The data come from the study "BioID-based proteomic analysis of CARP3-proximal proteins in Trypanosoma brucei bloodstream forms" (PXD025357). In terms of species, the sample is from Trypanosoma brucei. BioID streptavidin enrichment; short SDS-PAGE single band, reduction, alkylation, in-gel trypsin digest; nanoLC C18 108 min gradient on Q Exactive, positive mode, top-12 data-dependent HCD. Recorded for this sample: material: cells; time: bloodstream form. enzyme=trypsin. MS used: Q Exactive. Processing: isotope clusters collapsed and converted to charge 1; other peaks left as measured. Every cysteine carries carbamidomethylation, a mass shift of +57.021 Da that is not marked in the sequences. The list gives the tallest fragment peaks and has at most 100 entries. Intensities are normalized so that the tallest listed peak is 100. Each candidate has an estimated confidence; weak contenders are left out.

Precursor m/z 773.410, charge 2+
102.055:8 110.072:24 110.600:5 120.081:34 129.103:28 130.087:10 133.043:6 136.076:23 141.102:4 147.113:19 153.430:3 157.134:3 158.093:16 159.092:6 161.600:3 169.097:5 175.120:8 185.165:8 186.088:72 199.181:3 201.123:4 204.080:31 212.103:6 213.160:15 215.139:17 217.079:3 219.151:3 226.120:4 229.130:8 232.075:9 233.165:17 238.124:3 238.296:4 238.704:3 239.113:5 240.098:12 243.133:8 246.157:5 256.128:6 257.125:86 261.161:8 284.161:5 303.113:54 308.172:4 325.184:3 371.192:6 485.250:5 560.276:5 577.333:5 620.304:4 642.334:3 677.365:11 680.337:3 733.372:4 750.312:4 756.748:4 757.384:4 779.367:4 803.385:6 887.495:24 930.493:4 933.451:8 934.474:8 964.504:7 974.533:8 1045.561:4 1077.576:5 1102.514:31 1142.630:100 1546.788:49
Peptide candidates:
1. NAAFPASPIMTQAVK	firm
Calculated monoisotopic mass: 1544.8021 Da | Bond coverage: 8 of 14 | Protein match: poly(A)-specific ribonuclease (Tb06.3D8.300, Q583U3) | Protein positions: 334-348 | Species: Trypanosoma brucei | Precursor neutral mass: 1544.805 Da
Labelled peaks:
120.081: imm F
129.103: y1-H2O
130.087: y1-NH3
141.102: int. PA-CO
147.113: y1
158.093: a2
169.097: int. PA
186.088: b2
229.130: a3
239.113: b3-H2O
240.098: b3-NH3
256.128: int. PAS
257.125: b3
677.365: y6
887.495: y8
974.533: y9
1045.561: y10
1142.630: y11